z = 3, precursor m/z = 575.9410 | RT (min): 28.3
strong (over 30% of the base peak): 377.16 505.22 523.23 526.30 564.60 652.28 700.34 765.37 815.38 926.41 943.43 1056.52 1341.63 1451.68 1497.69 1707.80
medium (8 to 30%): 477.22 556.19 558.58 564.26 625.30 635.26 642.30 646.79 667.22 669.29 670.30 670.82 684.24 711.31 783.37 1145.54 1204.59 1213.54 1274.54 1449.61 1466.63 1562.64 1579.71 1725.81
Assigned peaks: 526.30 is y4+, 700.34 is y5+, 815.38 is y6+, 943.43 is y7+, 1056.52 is y8+, 670.82 is y10++, 523.23 is b4+, 670.30 is b5+, 783.37 is b6+, 669.29 is b10++, 1466.63 is b11+, 1579.71 is b12+, 926.41 is y7-NH3+, 1451.68 is y11-NH3+, 505.22 is b4-H2O+, 652.28 is b5-H2O+, 765.37 is b6-H2O+, 1449.61 is b11-NH3+, 1562.64 is b12-NH3+, 642.30 is a5+, 1725.81 is prec+
Best match: EQQHFLQDC[+71.0371]HELK
Confidence: near certain
Calculated mass: 1724.7941 Da
Intensity explained: 56%
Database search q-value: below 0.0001
Source protein: Spectrin beta chain, non-erythrocytic 2 (SPTBN2, O15020)
Residues whose order the peaks leave open: E1-Q3

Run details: Sample source (organism): Homo sapiens. Experimental condition: material: cerebral cortex; clinical group: Alzheimer disease; extract: sarkosyl-insoluble fraction. The peptides result from digestion with trypsin. The measurements were made on timsTOF Pro.